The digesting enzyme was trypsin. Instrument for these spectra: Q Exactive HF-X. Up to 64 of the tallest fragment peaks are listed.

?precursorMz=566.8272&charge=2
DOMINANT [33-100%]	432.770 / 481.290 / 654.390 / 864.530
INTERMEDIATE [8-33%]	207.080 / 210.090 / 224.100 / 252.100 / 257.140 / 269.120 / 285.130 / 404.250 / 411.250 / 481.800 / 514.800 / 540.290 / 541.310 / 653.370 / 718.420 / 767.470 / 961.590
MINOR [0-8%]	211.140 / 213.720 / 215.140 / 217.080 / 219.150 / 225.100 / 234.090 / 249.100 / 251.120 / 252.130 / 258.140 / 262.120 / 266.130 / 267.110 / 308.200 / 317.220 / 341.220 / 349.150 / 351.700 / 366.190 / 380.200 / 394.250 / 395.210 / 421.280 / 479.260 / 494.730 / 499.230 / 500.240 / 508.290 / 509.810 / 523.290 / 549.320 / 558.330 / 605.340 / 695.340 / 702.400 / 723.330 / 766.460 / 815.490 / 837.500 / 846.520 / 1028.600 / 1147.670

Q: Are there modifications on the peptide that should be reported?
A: No modification to report.

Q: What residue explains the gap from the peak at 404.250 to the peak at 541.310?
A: Between the peaks lies a gap of 137.060, matching histidine (H), for which the residue mass is 137.059.

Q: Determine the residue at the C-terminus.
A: That is lysine (K).

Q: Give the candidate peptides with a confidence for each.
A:
* NGPPIIHSGIK	firm, 99%

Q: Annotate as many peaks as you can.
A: 864.530 y8, 481.290 y9^2, 432.770 y8^2, 654.390 y6, 541.310 y5, 269.120 b3, 252.100 b3-17, 767.470 y7, 404.250 y4, 961.590 y9, 846.520 y8-18, 509.810 y10^2, 225.100 HS internal, 317.220 y3, 349.150 b4-17, 523.290 y5-18, 605.340 PIIHSG internal, 421.280 PPII internal, 479.260 b5